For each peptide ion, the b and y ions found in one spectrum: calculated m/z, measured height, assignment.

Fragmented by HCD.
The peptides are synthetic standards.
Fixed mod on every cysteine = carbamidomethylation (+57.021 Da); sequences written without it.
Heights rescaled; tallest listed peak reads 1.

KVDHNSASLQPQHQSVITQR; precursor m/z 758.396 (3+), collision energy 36
> mz 175.119 intensity 0.19 <y1>
> mz 303.178 intensity 0.03 <y2>
> mz 343.198 intensity 0.09 <b3>
> mz 404.225 intensity 0.22 <y3>
> mz 420.204 intensity 0.10 <b8^2>
> mz 476.746 intensity 0.10 <b9^2>
> mz 480.257 intensity 0.15 <b4>
> mz 484.767 intensity 0.49 <y8^2>
> mz 517.309 intensity 0.16 <y4>
> mz 540.775 intensity 0.16 <b10^2>
> mz 589.302 intensity 0.04 <b11^2>
> mz 594.299 intensity 0.06 <b5>
> mz 597.323 intensity 0.35 <y10^2>
> mz 616.378 intensity 0.15 <y5>
> mz 653.331 intensity 0.09 <b12^2>
> mz 703.410 intensity 0.78 <y6>
> mz 752.369 intensity 0.13 <b7>
> mz 831.468 intensity 0.77 <y7>
> mz 839.401 intensity 0.14 <b8>
> mz 840.445 intensity 0.05 <y15^2>
> mz 897.466 intensity 0.04 <y16^2>
> mz 935.482 intensity 0.04 <b17^2>
> mz 952.485 intensity 0.24 <b9>
> mz 965.996 intensity 0.04 <y17^2>
> mz 968.527 intensity 0.68 <y8>
> mz 1023.509 intensity 0.03 <y18^2>
> mz 1080.543 intensity 0.40 <b10>
> mz 1096.586 intensity 0.14 <y9>
> mz 1193.639 intensity 1.00 <y10>
> mz 1305.655 intensity 0.13 <b12>
> mz 1321.697 intensity 0.04 <y11>

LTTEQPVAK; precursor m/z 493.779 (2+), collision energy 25
> mz 147.113 intensity 0.06 <y1>
> mz 215.139 intensity 0.44 <b2>
> mz 218.150 intensity 0.12 <y2>
> mz 316.187 intensity 0.01 <b3>
> mz 317.218 intensity 0.01 <y3>
> mz 336.190 intensity 0.01 <y6^2>
> mz 386.714 intensity 0.14 <y7^2>
> mz 414.271 intensity 0.22 <y4>
> mz 437.237 intensity 0.09 <y8^2>
> mz 445.229 intensity 0.02 <b4>
> mz 542.330 intensity 0.11 <y5>
> mz 573.288 intensity 0.03 <b5>
> mz 671.372 intensity 0.16 <y6>
> mz 769.409 intensity 0.02 <b7>
> mz 772.420 intensity 1.00 <y7>
> mz 840.446 intensity 0.01 <b8>
> mz 873.468 intensity 0.30 <y8>

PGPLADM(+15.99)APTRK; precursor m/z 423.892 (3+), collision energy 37
> mz 147.113 intensity 0.31 <y1>
> mz 155.081 intensity 0.64 <b2>
> mz 251.161 intensity 0.19 <y4^2>
> mz 252.134 intensity 0.12 <b3>
> mz 360.197 intensity 0.04 <y6^2>
> mz 365.218 intensity 0.17 <b4>
> mz 404.262 intensity 0.14 <y3>
> mz 436.255 intensity 0.19 <b5>
> mz 453.229 intensity 0.05 <y8^2>
> mz 501.314 intensity 1.00 <y4>
> mz 551.282 intensity 0.60 <b6>
> mz 572.352 intensity 0.32 <y5>
> mz 586.808 intensity 0.06 <y11^2>
> mz 719.387 intensity 0.09 <y6>
> mz 834.414 intensity 0.09 <y7>
> mz 905.451 intensity 0.12 <y8>
> mz 1018.535 intensity 0.08 <y9>

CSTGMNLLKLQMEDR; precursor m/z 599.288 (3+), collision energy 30
> mz 175.119 intensity 0.14 <y1>
> mz 248.070 intensity 0.26 <b2>
> mz 275.618 intensity 0.01 <y4^2>
> mz 290.146 intensity 0.16 <y2>
> mz 349.118 intensity 0.09 <b3>
> mz 406.139 intensity 0.01 <b4>
> mz 419.188 intensity 0.08 <y3>
> mz 460.237 intensity 0.19 <y7^2>
> mz 516.779 intensity 0.17 <y8^2>
> mz 537.180 intensity 0.01 <b5>
> mz 550.229 intensity 0.26 <y4>
> mz 573.321 intensity 0.13 <y9^2>
> mz 630.342 intensity 0.35 <y10^2>
> mz 651.223 intensity 0.05 <b6>
> mz 678.288 intensity 0.36 <y5>
> mz 695.863 intensity 0.18 <y11^2>
> mz 724.373 intensity 0.64 <y12^2>
> mz 764.307 intensity 0.05 <b7>
> mz 774.897 intensity 1.00 <y13^2>
> mz 791.372 intensity 0.69 <y6>
> mz 818.413 intensity 0.44 <y14^2>
> mz 877.391 intensity 0.01 <b8>
> mz 919.467 intensity 0.41 <y7>
> mz 1032.551 intensity 0.20 <y8>
> mz 1145.635 intensity 0.03 <y9>
> mz 1259.678 intensity 0.04 <y10>